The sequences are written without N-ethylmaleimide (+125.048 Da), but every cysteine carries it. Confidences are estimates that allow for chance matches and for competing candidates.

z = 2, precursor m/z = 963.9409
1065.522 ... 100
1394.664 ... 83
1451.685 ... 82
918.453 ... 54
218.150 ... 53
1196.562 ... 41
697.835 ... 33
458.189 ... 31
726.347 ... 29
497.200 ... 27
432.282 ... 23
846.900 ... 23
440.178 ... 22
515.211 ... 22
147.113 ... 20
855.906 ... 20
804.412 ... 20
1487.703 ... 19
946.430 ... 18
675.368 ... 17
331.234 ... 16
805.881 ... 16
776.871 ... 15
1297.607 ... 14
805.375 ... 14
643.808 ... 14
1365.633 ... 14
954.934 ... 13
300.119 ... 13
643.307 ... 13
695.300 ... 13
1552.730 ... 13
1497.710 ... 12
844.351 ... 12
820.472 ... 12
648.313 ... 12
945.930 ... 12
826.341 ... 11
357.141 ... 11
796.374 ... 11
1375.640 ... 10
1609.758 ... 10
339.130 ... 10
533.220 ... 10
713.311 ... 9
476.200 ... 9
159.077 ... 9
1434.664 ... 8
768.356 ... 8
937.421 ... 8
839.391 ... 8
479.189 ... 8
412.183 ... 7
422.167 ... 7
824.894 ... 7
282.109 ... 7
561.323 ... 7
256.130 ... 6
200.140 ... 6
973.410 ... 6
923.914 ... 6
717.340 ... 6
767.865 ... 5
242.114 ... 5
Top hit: ESTGTGPTMFNENETIAK (very strong)
Elemental formula: C80H127N21O32S
Theoretical neutral mass: 1925.8677 Da
Bond coverage: 16 of 17
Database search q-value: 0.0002
Protein's organism: Drosophila melanogaster
Precursor neutral mass: 1925.867 Da
Fragment annotation: 147.113 y1; 218.150 y2; 331.234 y3; 432.282 y4; 561.323 y5; 675.368 y6; 804.412 y7; 918.453 y8; 1065.522 y9; 1196.562 y10; 1297.607 y11; 1394.664 y12; 697.835 y12^2; 1451.685 y13; 726.347 y13^2; 1552.730 y14; 776.871 y14^2; 1609.758 y15; 805.375 y15^2; 855.906 y16^2; 476.200 b5; 533.220 b6; 200.140 y2-18; 1434.664 y13-17; 717.340 y13-18^2; 767.865 y14-18^2; 768.356 y14-17^2; 796.374 y15-18^2; 846.900 y16-18^2; 300.119 b3-18; 357.141 b4-18; 458.189 b5-18; 515.211 b6-18; 713.311 b8-18; 844.351 b9-18; 954.934 precursor-18^2; 159.077 int. TG; 256.130 int. TGP; 805.881 y15^2 iso1

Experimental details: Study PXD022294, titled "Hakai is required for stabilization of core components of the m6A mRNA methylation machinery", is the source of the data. The analysed material came from Drosophila melanogaster. Conditions of this sample: strain: S2R+; material: cells; silac mix: Hakai knockdown (heavy) vs lacZ control knockdown (light), forward. Protease used: trypsin. The mass spectrometer used was Q Exactive Plus, with HCD as the fragmentation method.